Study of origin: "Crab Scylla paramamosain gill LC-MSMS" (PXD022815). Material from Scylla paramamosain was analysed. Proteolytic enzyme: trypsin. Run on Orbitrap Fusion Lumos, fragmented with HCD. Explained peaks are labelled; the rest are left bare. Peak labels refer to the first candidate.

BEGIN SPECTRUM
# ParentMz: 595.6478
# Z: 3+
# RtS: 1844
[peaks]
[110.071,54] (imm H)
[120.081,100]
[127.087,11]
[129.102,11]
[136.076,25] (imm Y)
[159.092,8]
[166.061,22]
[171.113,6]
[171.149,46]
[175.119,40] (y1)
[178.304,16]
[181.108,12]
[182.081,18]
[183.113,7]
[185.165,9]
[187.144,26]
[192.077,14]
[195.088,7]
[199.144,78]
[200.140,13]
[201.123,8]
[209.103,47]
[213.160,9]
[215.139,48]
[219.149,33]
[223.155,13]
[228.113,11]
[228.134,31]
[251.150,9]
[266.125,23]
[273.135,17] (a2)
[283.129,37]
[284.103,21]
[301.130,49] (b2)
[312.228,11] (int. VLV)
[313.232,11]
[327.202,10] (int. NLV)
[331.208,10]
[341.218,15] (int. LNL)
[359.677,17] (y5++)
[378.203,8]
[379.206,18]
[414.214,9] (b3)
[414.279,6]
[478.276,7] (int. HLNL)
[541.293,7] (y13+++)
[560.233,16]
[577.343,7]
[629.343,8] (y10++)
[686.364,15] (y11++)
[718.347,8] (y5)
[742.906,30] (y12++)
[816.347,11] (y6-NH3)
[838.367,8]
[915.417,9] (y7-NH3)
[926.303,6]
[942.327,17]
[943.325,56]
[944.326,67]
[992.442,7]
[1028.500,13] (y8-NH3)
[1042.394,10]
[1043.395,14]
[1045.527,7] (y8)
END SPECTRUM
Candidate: YHLNLVLVDEEERR
Estimated probability: 90%
Bond coverage: 7 of 13 | From protein: Vacuolar protein sorting-associated protein 26 (O3P69_000392, A0AAW0UW15) | Protein's organism: Scylla paramamosain